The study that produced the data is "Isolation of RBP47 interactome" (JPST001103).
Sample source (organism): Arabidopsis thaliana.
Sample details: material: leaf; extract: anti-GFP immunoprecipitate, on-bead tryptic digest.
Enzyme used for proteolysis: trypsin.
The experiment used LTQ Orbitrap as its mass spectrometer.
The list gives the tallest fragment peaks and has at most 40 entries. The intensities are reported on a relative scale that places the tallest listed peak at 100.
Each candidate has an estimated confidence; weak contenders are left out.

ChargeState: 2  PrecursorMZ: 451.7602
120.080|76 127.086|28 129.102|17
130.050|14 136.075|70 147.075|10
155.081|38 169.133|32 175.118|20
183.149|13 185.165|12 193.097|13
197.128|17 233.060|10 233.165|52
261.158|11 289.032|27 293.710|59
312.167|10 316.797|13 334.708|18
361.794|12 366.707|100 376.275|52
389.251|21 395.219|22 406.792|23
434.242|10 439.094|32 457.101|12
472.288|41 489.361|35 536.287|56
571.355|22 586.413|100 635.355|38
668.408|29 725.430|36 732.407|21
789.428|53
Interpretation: IGPVM(+15.99)ITR (very strong)
Modified residues: oxidation on M5
Calculated mass: 901.5055 Da
Bonds covered: 6 of 7
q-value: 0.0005
Observed mass: 901.506 Da
Peak annotations: y1 = 175.12; y6-CH4SO^2 = 334.71; y6^2 = 366.71; y3 = 389.25; y7^2 = 395.22; y4-CH4SO = 472.29; y4 = 536.29; y5-CH4SO = 571.36; y5 = 635.36; y6-CH4SO = 668.41; y7-CH4SO = 725.43; y6 = 732.41; y7 = 789.43